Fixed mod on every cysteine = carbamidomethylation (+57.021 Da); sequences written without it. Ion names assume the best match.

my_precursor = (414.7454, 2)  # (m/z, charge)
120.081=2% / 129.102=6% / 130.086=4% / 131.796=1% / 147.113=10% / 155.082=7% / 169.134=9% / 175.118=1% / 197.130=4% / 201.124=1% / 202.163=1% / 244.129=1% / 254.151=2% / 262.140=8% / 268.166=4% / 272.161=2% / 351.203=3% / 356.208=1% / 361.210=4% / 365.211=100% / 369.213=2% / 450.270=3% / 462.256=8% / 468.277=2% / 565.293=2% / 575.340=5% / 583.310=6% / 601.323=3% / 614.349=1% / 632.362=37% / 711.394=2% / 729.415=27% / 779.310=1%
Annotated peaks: 147.11 [y1 +K], 262.14 [y2 +D], 361.21 [y3 +V], 462.26 [y4 +T], 575.34 [y5 +L], 632.36 [y6 +G], 729.42 [y7 +P], 365.21 [y7^2], 197.13 [b2 +VP], 254.15 [b3 +G], 468.28 [b5 +LT], 129.10 [y1-H2O], 130.09 [y1-NH3], 244.13 [y2-H2O], 614.35 [y6-H2O], 356.21 [y7-H2O^2], 450.27 [b5-H2O], 169.13 [a2], 155.08 [int(PG)], 201.12 [int(TV)], 268.17 [int(PGL)], 272.16 [int(GLT)], 369.21 [int(PGLT)], 583.31 [int(PGLTVD)]
First choice: VPGLTVDK, almost certain
Elemental formula: C37H65N9O12
Error: +1.2 ppm
Share of listed intensity explained: 94%
Cleavages seen: 7 of 7
Neutral mass: 827.476 Da
Residues whose order the peaks leave open: none

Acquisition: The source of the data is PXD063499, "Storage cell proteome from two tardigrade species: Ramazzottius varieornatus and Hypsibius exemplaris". Species listed for the study: Ramazzottius varieornatus and Hypsibius exemplaris. Recorded for this sample: material: storage cells; treatment: starved 48 h. Proteolysis was carried out with trypsin. Instrument: Orbitrap Exploris 480 (fragmentation by HCD).